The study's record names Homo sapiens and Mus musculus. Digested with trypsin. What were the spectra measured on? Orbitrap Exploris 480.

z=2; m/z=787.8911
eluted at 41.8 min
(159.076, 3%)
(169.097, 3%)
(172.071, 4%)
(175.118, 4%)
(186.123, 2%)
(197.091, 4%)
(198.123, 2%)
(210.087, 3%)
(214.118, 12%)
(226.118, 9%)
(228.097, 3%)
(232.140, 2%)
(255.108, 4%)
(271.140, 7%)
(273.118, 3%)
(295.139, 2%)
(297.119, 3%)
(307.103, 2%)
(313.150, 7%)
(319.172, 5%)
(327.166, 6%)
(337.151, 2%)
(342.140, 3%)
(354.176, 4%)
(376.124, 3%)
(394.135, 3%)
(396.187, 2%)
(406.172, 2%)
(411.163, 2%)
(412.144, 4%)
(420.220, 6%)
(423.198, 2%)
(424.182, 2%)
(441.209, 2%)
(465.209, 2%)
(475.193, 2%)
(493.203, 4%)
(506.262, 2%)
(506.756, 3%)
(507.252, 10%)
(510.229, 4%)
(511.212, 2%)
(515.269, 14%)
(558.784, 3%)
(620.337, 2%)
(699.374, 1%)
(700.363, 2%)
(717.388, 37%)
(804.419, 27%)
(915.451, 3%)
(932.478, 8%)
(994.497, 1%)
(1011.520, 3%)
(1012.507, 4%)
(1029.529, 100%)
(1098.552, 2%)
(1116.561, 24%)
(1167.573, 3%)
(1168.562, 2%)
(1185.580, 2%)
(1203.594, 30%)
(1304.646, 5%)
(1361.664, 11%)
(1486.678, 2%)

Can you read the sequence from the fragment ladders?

The precursor sits at m/z 787.8911 with charge 2+, so the neutral mass is 1573.768 Da.

y series, C-terminal end first, starting from the mass of water plus a proton (19.018):
y1 175.118: +156.100 = R
y2 232.140: +57.022 = G
y3 319.172: +87.032 = S
y4 420.220: +101.048 = T
y5 507.252: +87.032 = S
y6 620.337: +113.085 = L/I
y7 717.388: +97.051 = P
y8 804.419: +87.031 = S
y9 932.478: +128.059 = Q
y10 1029.529: +97.051 = P
y11 1116.561: +87.032 = S
y12 1203.594: +87.033 = S
y13 1304.646: +101.052 = T
y14 1361.664: +57.018 = G
The whole peptide (MH+) lies 213.11 above the last y ion, matching perhaps G + R, or N + V (order unknown)

b ions in order from the N-terminus, measured from a proton (1.007):
b2 214.118: +213.111 = perhaps G + R, or N + V (order unknown)
b3 271.140: +57.022 = G

So far the sequence reads <213.111>GTSSPQSPLSTSGR, with masses in place of the unread parts. L stands for leucine or isoleucine, which have the same mass.

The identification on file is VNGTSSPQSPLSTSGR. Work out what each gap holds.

Gap 213.111 -> VN (213.111)
Total: 1573.770 Da calculated, 1573.768 Da from the precursor.

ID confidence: 99%
Fragment annotation: 175.118: y1 | 232.140: y2 | 319.172: y3 | 420.220: y4 | 507.252: y5 | 620.337: y6 | 717.388: y7 | 804.419: y8 | 932.478: y9 | 1029.529: y10 | 515.269: y10++ | 1116.561: y11 | 558.784: y11++ | 1203.594: y12 | 1304.646: y13 | 1361.664: y14 | 214.118: b2 | 271.140: b3 | 699.374: y7-H2O | 700.363: y7-NH3 | 915.451: y9-NH3 | 1011.520: y10-H2O | 1012.507: y10-NH3 | 506.262: y10-H2O++ | 506.756: y10-NH3++ | 1098.552: y11-H2O | 1185.580: y12-H2O | 197.091: b2-NH3 | 354.176: b4-H2O | 441.209: b5-H2O | 186.123: a2 | 159.076: int. GT | 172.071: int. NG | 198.123: int. PQ-CO | 226.118: int. PQ | 255.108: int. NGT-H2O | 273.118: int. NGT | 295.139: int. SPQ-H2O | 313.150: int. SPQ